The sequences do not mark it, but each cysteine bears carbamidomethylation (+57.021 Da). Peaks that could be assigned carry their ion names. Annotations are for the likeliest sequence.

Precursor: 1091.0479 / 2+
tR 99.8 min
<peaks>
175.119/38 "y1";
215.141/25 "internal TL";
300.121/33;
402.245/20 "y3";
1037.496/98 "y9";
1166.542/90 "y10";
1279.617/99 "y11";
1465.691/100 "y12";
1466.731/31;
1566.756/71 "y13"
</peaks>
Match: LASETLTWLETNGYAEQVR (0.90)
Mass error: +2.9 ppm; Bond coverage: 7 of 18; Neutral mass: 2180.081 Da; Residues whose order the peaks leave open: L1-L6, T11-E16, Q17-V18

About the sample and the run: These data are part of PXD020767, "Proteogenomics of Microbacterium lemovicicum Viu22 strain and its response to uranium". This one is from Microbacterium sp. LEw-1055. Experimental condition: strain: Viu22. Proteins were digested with trypsin. Source instrument: Q Exactive HF.